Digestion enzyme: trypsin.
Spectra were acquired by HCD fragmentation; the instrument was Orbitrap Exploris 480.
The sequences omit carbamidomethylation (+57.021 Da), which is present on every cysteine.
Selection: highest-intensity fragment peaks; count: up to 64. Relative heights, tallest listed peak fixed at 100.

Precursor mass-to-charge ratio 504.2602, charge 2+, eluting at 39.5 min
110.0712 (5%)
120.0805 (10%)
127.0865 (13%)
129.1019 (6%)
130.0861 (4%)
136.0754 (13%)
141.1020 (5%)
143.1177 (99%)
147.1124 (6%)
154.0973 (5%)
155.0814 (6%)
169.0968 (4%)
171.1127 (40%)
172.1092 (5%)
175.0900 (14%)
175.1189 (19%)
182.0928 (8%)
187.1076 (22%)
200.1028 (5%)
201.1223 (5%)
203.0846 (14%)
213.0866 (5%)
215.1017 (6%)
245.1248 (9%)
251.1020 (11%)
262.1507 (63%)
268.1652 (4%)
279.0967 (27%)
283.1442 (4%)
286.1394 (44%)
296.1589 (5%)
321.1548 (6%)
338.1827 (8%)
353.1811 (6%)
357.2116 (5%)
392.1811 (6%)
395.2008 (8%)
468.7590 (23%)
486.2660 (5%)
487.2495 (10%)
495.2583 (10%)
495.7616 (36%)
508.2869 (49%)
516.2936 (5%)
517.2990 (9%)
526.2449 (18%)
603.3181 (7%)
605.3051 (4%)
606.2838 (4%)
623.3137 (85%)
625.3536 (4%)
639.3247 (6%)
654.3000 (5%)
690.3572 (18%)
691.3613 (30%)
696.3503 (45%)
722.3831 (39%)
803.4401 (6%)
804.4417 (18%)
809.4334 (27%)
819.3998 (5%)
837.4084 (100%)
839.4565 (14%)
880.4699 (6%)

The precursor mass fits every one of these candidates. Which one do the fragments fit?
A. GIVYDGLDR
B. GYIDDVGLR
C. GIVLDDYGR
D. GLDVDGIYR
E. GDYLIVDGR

GLDVDGIYR, choice D.

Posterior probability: 0.99
Identified fragments:
837.4084	y7
143.1177	a2
623.3137	y5
508.2869	y4
286.1394	b3
171.1127	b2
722.3831	y6
187.1076	int DV-28
175.1189	y1
136.0754	Imm-Y
495.2583	prec-18(2+)
338.1827	y2
353.1811	y6-17(2+)
321.1548	y2-17
215.1017	int DV
819.3998	y7-18
606.2838	y5-17
605.3051	y5-18
Apparently also in the isolation window: QAIGLMGYR [z=2] - b2 200.1028, y3 395.2008, y4 526.2449, y5 639.3247, y6 696.3503, y7 809.4334, y8 880.4699